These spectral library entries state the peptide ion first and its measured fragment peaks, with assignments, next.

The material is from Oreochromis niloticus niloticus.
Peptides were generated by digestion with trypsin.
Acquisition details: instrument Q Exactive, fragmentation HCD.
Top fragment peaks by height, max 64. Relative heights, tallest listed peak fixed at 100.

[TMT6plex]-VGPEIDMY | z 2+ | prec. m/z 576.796
101.0715/5
102.0556/12 immonium E
104.0534/85 immonium M
110.0717/20
119.0496/9
120.0812/20
123.0444/5
136.0708/3
136.0761/100 immonium Y
155.0817/5 int(GP)
159.0922/9
165.0550/27
169.0976/3
169.1338/5
171.0766/14
172.0972/12
175.1192/6
176.1601/2
182.0816/35 y(1)
183.1496/5
189.0872/3
197.1287/5
200.0922/8
201.1237/2 int(ID-CO)
217.0821/5
219.0802/20
229.1189/19 int(ID)
229.1665/2
230.1705/58 cleaved tag
237.1681/3
242.1606/5
248.1813/8
265.1187/2
266.1504/6
301.2439/13 a(1)
306.6823/5
313.1226/9 y(2)
317.2026/2
329.2393/25 b(1)
331.6904/5
376.2763/47
386.2610/29 b(2)
418.2509/9
473.3304/15
477.3251/34
489.3612/9
523.3449/3
531.3361/2
537.3240/5
565.3202/41
584.3608/15 a(4)
590.4078/13
611.3539/2
612.3572/75 b(4)
697.4454/7 a(5)
725.4391/8 b(5)
753.4714/6
761.4431/2
768.4816/6
830.4604/7
839.4651/2
840.4680/88 b(6)
848.4695/2
977.5129/7
Confidence in the match: 99%

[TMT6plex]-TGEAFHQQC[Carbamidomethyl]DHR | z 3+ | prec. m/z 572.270
101.0716/5 immonium Q
110.0717/100 immonium H
111.0690/1
112.0875/3 immonium R-NH3
115.0873/2
120.0812/19 immonium F
155.0930/5
157.1090/2 y(1)-H2O
158.0929/3 y(1)-NH3
166.0616/1
173.1504/1
175.1194/32 y(1)
176.1604/2
186.1536/1
188.1603/3
230.1705/27 cleaved tag
248.1811/10
252.1460/2
266.1255/3 int(HQ)
272.1931/4
285.1357/2 int(FH)
294.1682/6 y(2)-H2O
295.1527/3 y(2)-NH3
312.1784/64 y(2)
331.2194/3 b(1)
376.2767/2
388.2402/3 b(2)
413.6711/2 y(6)-NH3²⁺
422.7313/2
424.2531/1
436.7257/6 b(6)²⁺
445.2402/6
456.7624/1
489.2888/3 a(3)
490.7102/3 y(7)²⁺
500.7577/6 b(7)²⁺
514.1737/3
516.9707/1
517.2833/21 b(3)
546.5508/5
546.8039/4
560.3251/5 a(4)
562.8279/3
564.7882/2 b(8)²⁺
566.5938/4 prec-NH3³⁺
573.9529/3
587.2377/3 y(4)
587.3193/2
588.3206/28 b(4)
669.2428/3
693.8038/3 b(10)-NH3²⁺
697.2831/2 y(5)-H2O
698.2651/2 y(5)-NH3
702.3170/4 b(10)²⁺
707.3943/12 a(5)
715.2947/8 y(5)
735.3898/28 b(5)
825.3451/3 y(6)-H2O
826.3294/3 y(6)-NH3
843.3540/8 y(6)
844.4529/3 a(6)
872.4466/4 b(6)
912.5129/5
980.4106/2 y(7)
Confidence in the match: 99%